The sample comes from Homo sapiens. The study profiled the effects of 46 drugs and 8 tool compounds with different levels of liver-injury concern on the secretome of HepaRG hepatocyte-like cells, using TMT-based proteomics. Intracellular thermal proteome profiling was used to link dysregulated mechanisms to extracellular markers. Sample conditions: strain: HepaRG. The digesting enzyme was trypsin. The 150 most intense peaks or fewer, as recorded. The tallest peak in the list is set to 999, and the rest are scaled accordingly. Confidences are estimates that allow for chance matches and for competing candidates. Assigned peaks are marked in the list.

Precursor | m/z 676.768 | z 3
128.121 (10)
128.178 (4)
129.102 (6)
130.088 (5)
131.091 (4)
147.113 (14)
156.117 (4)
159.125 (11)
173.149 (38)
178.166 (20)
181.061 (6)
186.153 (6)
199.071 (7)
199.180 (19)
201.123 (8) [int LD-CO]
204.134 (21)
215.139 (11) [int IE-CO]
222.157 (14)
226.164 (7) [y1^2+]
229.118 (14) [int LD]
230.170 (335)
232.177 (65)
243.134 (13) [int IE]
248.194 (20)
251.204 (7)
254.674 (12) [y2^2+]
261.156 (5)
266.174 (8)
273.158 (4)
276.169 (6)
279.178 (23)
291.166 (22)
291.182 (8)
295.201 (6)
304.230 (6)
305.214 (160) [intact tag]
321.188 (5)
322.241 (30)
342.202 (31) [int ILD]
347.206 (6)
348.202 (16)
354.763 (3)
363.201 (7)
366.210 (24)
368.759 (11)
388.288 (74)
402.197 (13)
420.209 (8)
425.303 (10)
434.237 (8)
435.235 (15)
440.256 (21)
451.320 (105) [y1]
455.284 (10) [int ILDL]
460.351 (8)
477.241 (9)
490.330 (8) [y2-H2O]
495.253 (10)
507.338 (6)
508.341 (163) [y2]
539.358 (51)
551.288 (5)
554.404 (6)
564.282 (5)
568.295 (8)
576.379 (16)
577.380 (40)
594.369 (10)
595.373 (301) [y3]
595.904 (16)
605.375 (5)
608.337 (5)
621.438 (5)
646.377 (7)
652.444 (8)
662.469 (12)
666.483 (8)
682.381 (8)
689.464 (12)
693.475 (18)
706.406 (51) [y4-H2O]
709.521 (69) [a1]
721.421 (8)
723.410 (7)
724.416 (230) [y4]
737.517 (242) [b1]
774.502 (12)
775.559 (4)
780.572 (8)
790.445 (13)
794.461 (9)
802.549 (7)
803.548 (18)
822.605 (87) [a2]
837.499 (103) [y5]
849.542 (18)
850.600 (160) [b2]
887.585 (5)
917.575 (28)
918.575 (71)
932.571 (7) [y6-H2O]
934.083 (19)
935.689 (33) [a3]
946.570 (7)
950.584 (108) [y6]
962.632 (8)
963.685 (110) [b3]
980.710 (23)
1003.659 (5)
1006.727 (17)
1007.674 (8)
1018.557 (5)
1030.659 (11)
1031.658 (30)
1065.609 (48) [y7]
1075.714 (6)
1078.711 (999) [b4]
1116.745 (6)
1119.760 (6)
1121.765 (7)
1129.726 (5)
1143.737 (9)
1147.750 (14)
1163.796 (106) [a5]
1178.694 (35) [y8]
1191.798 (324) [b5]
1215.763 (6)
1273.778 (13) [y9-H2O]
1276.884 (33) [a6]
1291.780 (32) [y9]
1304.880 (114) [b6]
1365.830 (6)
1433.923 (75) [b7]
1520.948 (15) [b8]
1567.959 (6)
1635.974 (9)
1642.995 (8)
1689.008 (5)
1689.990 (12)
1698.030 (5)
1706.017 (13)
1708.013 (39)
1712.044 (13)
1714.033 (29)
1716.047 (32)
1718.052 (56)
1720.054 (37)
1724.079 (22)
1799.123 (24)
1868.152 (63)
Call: [+304.2071]-K[+304.2071]ILDLIESGK[+304.2071] 0.99
Modified residues: a TMTpro tag on the N-terminus, a TMTpro tag on K1 and a TMTpro tag on K10 | Calculated mass: 2027.2812 Da | Intensity explained: 66% | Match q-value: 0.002 | Protein: Aldehyde dehydrogenase 1A1 (ALDH1A1, P00352) | Measured neutral mass: 2027.282 Da | Termini: one end was not made by the enzyme